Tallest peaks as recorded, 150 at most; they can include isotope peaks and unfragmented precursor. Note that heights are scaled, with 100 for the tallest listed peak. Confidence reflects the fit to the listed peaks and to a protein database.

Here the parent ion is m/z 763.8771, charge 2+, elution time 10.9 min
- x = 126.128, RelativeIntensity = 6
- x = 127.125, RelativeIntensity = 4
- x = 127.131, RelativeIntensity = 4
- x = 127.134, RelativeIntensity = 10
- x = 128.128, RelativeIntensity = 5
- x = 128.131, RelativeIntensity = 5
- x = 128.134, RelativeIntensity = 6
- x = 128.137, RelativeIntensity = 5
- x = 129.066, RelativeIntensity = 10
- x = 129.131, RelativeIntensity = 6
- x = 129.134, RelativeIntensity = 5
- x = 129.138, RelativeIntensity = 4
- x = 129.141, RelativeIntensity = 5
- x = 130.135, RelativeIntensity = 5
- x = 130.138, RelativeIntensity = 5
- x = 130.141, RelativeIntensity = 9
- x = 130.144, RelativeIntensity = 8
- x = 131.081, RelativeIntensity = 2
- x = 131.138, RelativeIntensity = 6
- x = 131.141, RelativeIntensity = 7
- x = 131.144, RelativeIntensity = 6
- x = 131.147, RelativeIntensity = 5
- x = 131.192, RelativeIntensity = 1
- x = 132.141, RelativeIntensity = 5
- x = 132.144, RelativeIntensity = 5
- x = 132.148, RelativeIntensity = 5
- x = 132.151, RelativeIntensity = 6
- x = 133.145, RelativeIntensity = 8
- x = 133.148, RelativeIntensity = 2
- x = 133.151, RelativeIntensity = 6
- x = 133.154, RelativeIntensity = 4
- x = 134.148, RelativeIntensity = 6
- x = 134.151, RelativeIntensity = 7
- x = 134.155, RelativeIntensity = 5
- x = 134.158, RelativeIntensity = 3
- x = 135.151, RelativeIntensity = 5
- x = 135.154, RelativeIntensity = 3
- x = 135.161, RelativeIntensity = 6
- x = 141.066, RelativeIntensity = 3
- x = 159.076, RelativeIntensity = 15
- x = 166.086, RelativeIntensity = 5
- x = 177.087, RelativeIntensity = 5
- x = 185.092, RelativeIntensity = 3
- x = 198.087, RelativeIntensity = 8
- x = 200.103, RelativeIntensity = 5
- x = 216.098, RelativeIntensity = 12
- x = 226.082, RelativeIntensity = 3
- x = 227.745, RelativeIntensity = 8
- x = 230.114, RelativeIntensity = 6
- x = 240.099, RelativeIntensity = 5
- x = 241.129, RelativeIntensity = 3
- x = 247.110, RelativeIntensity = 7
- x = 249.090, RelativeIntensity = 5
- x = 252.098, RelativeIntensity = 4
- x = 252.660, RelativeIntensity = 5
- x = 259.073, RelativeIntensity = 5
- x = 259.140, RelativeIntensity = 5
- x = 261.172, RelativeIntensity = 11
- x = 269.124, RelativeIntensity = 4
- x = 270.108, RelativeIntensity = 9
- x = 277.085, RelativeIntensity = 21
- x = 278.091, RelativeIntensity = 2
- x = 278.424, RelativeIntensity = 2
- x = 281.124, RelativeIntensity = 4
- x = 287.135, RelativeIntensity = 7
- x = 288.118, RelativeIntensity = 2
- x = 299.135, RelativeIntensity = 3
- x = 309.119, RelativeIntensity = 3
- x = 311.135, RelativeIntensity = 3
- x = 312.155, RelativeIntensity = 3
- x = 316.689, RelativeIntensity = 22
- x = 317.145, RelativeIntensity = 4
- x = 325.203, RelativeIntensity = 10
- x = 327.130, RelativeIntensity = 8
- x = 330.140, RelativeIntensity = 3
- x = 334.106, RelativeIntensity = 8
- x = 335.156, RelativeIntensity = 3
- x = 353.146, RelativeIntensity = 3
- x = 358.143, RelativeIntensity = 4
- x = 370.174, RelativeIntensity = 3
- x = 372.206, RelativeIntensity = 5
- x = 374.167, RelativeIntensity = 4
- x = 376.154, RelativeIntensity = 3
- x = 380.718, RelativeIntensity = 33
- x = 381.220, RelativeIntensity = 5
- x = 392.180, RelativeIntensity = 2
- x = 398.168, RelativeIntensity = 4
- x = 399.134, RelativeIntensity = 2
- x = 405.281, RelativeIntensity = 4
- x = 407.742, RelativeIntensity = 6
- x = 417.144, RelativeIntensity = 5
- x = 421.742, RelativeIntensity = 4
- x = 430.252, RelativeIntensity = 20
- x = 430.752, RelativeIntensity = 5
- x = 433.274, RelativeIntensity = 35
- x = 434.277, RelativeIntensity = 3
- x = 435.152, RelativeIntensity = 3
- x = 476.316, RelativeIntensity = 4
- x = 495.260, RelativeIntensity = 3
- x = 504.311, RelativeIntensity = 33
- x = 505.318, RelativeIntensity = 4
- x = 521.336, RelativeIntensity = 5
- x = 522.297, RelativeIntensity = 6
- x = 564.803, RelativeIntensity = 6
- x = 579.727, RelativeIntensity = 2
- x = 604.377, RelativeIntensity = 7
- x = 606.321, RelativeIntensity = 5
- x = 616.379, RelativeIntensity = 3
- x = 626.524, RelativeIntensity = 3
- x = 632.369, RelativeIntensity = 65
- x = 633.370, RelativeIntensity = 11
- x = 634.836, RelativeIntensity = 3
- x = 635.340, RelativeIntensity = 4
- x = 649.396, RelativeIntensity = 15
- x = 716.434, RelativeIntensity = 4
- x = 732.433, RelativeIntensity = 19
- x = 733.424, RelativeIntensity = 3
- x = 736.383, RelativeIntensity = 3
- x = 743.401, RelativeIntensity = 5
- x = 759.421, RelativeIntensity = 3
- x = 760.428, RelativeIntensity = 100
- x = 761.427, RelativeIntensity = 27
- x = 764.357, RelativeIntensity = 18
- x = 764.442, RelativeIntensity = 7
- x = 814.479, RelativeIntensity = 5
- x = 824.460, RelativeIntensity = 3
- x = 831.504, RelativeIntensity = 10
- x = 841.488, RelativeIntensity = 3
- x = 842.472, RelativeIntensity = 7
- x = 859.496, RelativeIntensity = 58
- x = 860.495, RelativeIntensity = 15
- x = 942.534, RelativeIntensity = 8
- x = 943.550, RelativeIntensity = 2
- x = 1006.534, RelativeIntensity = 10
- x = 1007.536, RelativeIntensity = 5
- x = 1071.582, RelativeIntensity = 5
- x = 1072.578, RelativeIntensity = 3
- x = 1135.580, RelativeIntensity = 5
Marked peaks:
mz,ion
177.09,y2 +AS
335.16,y4 +TG
392.18,y5 +G
433.27,b1 +[+304.2071]-Q
504.31,b2 +A
632.37,b3 +Q
760.43,b4 +Q
859.50,b5 +V
1006.53,b6 +M[+15.9949]
1135.58,b7 +E
159.08,y2-H2O
216.10,y3-H2O
317.15,y4-H2O
374.17,y5-H2O
743.40,b4-NH3
841.49,b5-H2O
842.47,b5-NH3
942.53,b6-CH4SO
1071.58,b7-CH4SO
405.28,a1
476.32,a2
604.38,a3
732.43,a4
831.50,a5
129.07,int. GA
200.10,int. AQ
230.11,int. TGA
247.11,int. VM[+15.9949]
249.09,int. M[+15.9949]E-CO
259.07,int. M[+15.9949]E-H2O
270.11,int. EGT-H2O
277.09,int. M[+15.9949]E
287.14,int. GTGA
288.12,int. EGT
334.11,int. M[+15.9949]EG
358.14,int. VM[+15.9949]E-H2O
376.15,int. VM[+15.9949]E
435.15,int. M[+15.9949]EGT
126.13,reporter ion
127.13,reporter ion
127.13,reporter ion
127.13,reporter ion
128.13,reporter ion
128.13,reporter ion
128.13,reporter ion
128.14,reporter ion
129.13,reporter ion
129.13,reporter ion
129.14,reporter ion
129.14,reporter ion
130.14,reporter ion
130.14,reporter ion
130.14,reporter ion
130.14,reporter ion
131.14,reporter ion
131.14,reporter ion
131.14,reporter ion
131.15,reporter ion
132.14,reporter ion
132.14,reporter ion
132.15,reporter ion
132.15,reporter ion
133.15,reporter ion
133.15,reporter ion
133.15,reporter ion
133.15,reporter ion
134.15,reporter ion
134.15,reporter ion
134.16,reporter ion
134.16,reporter ion
135.15,reporter ion
135.15,reporter ion
135.16,reporter ion
278.09,int. M[+15.9949]E isotope
434.28,b1 isotope
505.32,b2 isotope
633.37,b3 isotope
761.43,b4 isotope
860.50,b5 isotope
1007.54,b6 isotope
1072.58,b7-CH4SO isotope
Putative peptide: [+304.2071]-QAQQVM[+15.9949]EGTGAS 99%
Elemental formula: C55[13C]7H104N16[15N]2O24S
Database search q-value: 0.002
Species: Homo sapiens
Neutral mass: 1525.740 Da
Order not shown by the fragments: T9-G10, A11-S12

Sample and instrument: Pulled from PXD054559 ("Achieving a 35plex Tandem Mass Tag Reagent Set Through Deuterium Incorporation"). Origin (species): Homo sapiens. The sample: material: cells. Enzyme used for proteolysis: trypsin. Tandem mass spectra were obtained by HCD.